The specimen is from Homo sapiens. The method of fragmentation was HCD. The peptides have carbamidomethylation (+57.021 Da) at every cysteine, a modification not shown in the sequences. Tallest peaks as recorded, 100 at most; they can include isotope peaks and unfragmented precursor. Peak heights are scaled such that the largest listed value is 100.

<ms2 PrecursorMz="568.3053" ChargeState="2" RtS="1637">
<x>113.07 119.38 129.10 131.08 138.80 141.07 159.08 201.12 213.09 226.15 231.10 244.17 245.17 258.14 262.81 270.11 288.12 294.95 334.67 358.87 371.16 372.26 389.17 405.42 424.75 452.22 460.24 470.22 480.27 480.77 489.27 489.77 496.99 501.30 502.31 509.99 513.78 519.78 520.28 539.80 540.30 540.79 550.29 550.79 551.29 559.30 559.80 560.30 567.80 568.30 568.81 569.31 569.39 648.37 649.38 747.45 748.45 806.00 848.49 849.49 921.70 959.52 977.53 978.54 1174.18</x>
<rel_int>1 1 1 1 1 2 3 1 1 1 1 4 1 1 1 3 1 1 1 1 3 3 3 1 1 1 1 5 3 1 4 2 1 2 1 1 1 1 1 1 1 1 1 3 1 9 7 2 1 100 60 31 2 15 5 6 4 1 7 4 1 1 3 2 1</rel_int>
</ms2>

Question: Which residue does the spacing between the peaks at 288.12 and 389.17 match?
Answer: Subtraction gives 101.05, which matches the residue mass of threonine (T) (101.05).

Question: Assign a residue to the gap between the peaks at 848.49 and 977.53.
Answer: Gap of 129.04 observed, consistent with residue mass 129.04 for glutamate (E).

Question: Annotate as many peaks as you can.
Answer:
- precursor++, 568.30
- precursor++ isotope, 568.81
- precursor++ 2nd isotope, 569.31
- y5, 648.37
- precursor-H2O++, 559.30
- y7, 848.49
- precursor-H2O++ isotope, 559.80
- y6, 747.45
- y5 isotope, 649.38
- b5-H2O, 470.22
- y8++, 489.27
- y2, 244.17
- y7 isotope, 849.49
- y6 isotope, 748.45
- y8, 977.53
- b2, 159.08
- y3, 372.26
- y8-H2O++, 480.27
- b3-H2O, 270.11
- b4, 389.17
- b4-H2O, 371.16
- y8++ isotope, 489.77
- b2-H2O, 141.07
- y8 isotope, 978.54
- y4, 501.30
- y1-H2O, 129.10
- a2, 131.08
- y8-H2O++ isotope, 480.77
- y9++, 539.80
- y7++, 424.75
- y8-H2O, 959.52
- b3, 288.12
- int(TE), 231.10
- y2 isotope, 245.17
- y9++ isotope, 540.30
- int(TE-H2O), 213.09
- y2-H2O, 226.15
- int(TV), 201.12
- int(EK), 258.14

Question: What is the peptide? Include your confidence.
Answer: GTETVFEKPK
Confidence in the match: high